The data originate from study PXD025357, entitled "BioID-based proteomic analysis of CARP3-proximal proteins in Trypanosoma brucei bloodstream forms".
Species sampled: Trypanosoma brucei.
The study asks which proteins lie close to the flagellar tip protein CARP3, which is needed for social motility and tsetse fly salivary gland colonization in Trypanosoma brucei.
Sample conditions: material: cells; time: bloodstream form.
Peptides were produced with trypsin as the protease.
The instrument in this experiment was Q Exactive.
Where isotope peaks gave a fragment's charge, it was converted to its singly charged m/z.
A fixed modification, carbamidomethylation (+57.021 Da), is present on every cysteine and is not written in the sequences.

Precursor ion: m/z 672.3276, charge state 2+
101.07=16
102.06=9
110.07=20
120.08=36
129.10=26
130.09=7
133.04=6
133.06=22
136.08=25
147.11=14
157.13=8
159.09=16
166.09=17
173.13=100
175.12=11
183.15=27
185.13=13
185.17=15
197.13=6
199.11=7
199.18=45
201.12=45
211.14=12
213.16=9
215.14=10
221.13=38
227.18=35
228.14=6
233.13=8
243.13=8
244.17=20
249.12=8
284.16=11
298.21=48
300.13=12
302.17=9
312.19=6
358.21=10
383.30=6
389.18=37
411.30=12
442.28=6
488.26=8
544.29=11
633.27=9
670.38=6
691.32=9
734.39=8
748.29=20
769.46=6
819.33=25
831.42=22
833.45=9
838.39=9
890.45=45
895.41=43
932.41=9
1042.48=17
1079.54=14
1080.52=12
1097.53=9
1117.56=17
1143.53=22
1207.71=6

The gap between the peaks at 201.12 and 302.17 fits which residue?
The difference is 101.05, which corresponds to threonine (T), residue mass 101.05.

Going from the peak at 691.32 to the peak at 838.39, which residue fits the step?
A residue mass of 147.07, that of phenylalanine (F), matches the observed gap of 147.07.

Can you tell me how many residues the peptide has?
11 residues in total.

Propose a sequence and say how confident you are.
TVTFGFM[Oxidation]WNPK - 99%

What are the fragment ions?
173.13 a2
201.12 b2
895.41 y7
120.08 F immonium
129.10 y1-H2O
1143.53 y9
831.42 y7-CH4SO
244.17 y2
1042.48 y8
159.09 W immonium
1079.54 y9-CH4SO
147.11 y1
284.16 b3-H2O
544.29 y4
358.21 y3
838.39 y6
691.32 y5
302.17 b3
488.26 b5-H2O
130.09 y1-NH3